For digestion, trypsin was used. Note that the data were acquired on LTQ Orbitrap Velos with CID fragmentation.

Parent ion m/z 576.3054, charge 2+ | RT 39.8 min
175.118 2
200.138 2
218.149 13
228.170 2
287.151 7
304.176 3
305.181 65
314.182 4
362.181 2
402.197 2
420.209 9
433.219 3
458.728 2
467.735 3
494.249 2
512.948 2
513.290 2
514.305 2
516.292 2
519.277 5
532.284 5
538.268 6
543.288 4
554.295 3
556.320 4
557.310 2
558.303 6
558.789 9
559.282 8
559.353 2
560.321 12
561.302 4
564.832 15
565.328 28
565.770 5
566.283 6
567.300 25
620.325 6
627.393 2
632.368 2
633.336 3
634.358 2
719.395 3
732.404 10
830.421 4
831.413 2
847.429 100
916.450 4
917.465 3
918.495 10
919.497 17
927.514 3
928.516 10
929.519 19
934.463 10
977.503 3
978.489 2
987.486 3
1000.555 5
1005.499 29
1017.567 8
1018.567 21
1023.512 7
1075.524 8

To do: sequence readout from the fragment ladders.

With m/z 576.3054 and charge 2+, the precursor has a neutral mass of 1150.596 Da.

y ions, from the C-terminus, starting at water plus a proton (19.018):
y2 218.149: +199.131 = a gap consistent with A + K
y3 305.181: +87.032 = S
y4 420.209: +115.028 = D
y5 519.277: +99.068 = V
y6 620.325: +101.048 = T
y7 719.395: +99.070 = V
Subtracting the last y ion from MH+: 432.21 = a gap of unknown composition

b ladder from the N-terminus, baseline proton = 1.007:
b2 304.176: +303.169 = a gap consistent with F + R
b3 433.219: +129.043 = E
b4 532.284: +99.065 = V
b5 633.336: +101.052 = T
b6 732.404: +99.068 = V
b7 847.429: +115.025 = D
b8 934.463: +87.034 = S
b9 1005.499: +71.036 = A
How far from the last b ion to MH+ minus water? 128.09 = K

So far the sequence reads [303.169 Da]EVTVDSAK, with masses in place of the unread parts.

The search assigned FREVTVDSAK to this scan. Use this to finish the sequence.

Gap 303.169 -> FR (303.170)
Its calculated mass is 1150.598 Da, and the precursor gives 1150.596.

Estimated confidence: 99%
Matched peaks: 218.149: y2, 305.181: y3, 420.209: y4, 519.277: y5, 620.325: y6, 719.395: y7, 304.176: b2, 433.219: b3, 532.284: b4, 633.336: b5, 732.404: b6, 847.429: b7, 934.463: b8, 467.735: b8++, 1005.499: b9, 200.138: y2-H2O, 402.197: y4-H2O, 830.421: y8-H2O, 831.413: y8-NH3, 287.151: b2-NH3, 916.450: b8-H2O, 458.728: b8-H2O++, 987.486: b9-H2O, 494.249: b9-H2O++, 977.503: a9, 567.300: prec-H2O++